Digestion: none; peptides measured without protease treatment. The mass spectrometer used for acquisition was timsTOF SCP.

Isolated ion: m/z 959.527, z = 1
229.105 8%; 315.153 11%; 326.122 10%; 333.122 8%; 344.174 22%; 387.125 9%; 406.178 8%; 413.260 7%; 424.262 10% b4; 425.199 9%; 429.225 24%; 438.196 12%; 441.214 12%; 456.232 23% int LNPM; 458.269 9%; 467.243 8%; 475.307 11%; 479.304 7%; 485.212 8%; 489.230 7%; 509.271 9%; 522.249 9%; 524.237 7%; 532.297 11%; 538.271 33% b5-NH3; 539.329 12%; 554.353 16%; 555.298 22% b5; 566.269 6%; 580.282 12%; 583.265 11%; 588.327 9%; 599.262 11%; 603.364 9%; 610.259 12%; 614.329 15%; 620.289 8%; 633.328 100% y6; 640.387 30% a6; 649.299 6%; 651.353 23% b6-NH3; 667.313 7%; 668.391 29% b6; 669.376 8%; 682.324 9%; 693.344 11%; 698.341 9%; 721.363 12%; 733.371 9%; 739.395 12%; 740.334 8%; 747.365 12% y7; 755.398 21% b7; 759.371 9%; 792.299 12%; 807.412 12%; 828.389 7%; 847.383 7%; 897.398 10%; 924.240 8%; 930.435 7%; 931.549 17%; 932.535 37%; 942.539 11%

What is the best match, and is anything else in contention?
VLNPMISSV
Estimated confidence: 99%

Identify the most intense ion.
That peak, m/z 633.328, is y6: the last 6 residues (PMISSV), charge 1+.

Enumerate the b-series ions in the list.
b4, b5, b6 and b7.

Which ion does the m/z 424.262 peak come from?
The ion at m/z 424.262 is b4, corresponding to the first 4 residues (VLNP), charge 1+.